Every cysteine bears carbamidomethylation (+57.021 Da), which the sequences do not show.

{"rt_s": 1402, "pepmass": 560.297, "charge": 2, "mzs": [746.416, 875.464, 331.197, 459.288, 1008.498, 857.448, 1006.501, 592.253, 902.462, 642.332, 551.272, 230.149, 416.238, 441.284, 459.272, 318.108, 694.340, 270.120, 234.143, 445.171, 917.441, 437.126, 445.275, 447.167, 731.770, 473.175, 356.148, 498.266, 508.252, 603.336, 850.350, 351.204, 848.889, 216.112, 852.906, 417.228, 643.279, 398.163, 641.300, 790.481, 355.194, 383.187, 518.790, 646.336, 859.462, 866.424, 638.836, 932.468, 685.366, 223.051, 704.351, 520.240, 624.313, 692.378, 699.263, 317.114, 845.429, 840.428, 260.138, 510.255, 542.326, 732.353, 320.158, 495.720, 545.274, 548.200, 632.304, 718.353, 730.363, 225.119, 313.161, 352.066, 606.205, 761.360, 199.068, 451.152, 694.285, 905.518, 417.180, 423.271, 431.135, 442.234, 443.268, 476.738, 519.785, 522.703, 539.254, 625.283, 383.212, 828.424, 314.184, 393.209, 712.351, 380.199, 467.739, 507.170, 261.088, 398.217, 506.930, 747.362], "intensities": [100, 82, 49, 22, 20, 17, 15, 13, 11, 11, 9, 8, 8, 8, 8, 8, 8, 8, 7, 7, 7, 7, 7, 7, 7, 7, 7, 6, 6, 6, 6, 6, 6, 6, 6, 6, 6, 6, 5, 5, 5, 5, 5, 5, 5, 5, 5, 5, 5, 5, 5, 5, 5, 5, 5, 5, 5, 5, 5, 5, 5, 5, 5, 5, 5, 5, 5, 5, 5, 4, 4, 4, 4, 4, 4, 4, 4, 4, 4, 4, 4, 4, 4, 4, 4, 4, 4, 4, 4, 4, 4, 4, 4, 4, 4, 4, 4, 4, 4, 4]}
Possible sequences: {"LMEWTKPSK": "50%", "IMEWTKPSK": "50%"}
Mass alone cannot separate the I and L versions.
Peak assignments (first sequence):
- 230.15: y4 2+
- 234.14: y2
- 331.20: y3
- 441.28: y4-H2O
- 447.17: internal MEW
- 459.29: y4
- 542.33: y5-H2O
- 545.27: internal EWTK
- 643.28: b5-H2O
- 746.42: y6
- 857.45: y7-H2O
- 875.46: y7
- 1006.50: y8

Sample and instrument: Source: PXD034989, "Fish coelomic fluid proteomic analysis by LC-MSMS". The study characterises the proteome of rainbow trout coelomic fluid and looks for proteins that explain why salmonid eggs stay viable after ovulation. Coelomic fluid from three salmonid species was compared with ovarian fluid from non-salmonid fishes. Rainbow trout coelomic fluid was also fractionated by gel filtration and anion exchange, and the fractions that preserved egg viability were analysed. The protease here was trypsin. The mass spectrometer was timsTOF Pro.